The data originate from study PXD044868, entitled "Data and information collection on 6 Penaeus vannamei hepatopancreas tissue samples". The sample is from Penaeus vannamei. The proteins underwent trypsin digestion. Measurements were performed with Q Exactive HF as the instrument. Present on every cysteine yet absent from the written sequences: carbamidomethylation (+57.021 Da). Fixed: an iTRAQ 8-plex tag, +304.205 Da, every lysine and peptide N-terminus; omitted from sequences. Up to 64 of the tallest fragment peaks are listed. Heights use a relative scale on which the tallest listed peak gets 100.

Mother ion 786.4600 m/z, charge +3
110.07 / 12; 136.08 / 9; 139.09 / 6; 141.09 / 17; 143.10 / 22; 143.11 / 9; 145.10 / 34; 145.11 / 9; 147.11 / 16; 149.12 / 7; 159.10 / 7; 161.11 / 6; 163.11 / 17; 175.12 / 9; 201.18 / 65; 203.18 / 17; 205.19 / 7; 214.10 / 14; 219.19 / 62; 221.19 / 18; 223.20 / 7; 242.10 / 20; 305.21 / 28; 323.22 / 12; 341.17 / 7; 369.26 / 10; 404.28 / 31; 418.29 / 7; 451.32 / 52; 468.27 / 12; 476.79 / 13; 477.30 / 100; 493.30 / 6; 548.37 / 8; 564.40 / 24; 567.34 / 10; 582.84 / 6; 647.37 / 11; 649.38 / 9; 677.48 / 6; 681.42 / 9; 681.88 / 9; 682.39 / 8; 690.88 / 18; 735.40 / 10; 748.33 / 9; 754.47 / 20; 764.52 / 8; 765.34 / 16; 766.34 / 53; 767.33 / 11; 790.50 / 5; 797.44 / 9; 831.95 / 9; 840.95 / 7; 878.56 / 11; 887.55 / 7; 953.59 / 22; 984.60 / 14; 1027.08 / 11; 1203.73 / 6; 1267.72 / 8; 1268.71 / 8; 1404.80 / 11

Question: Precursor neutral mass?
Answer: M = (m/z − 1.00728) × 3 = 2356.358 Da.

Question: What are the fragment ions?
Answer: {"y1": 451.32, "y2": 564.40, "y3": 677.48, "y4": 764.52, "y5": 878.56, "y10": 1404.80, "b1²⁺": 369.26, "b3": 953.59, "b3²⁺": 477.30, "b5²⁺": 582.84, "b6²⁺": 647.37, "b7²⁺": 690.88, "b9²⁺": 797.44, "b10²⁺": 840.95, "b7-H2O²⁺": 681.88, "b10-H2O²⁺": 831.95}

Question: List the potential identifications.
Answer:
  KTDPNESVNSLLK | 99%

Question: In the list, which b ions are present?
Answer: b1, b3, b5, b6, b7, b9 and b10.

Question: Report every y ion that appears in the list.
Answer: y1, y2, y3, y4, y5 and y10.